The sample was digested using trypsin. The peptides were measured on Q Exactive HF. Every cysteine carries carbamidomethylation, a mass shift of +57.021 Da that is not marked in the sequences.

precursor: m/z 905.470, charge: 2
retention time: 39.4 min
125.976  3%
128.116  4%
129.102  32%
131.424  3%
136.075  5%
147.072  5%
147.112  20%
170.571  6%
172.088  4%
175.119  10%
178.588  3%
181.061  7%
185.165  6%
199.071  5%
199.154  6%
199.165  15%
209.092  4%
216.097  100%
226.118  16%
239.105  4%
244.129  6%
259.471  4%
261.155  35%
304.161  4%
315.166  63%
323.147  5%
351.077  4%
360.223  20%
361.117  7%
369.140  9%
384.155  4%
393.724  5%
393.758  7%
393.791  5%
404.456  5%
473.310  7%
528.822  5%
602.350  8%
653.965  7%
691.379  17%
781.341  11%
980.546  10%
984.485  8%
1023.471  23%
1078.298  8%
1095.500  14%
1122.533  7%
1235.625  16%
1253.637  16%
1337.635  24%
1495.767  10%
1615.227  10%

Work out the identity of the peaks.
y1-H2O+ = 129.102 | y1+ = 147.112 | b2-NH3+ = 199.071 | b2+ = 216.097 | y2-NH3+ = 244.129 | y2+ = 261.155 | b3+ = 315.166 | internal-GHQ = 323.147 | y3+ = 360.223 | y4+ = 473.310 | y5+ = 602.350 | y8+ = 980.546 | b10+ = 1095.500 | y11-H2O+ = 1235.625 | y11+ = 1253.637 | b12+ = 1337.635 | y13+ = 1495.767

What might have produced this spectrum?
SQVLESEGHQIEIVNK - 99%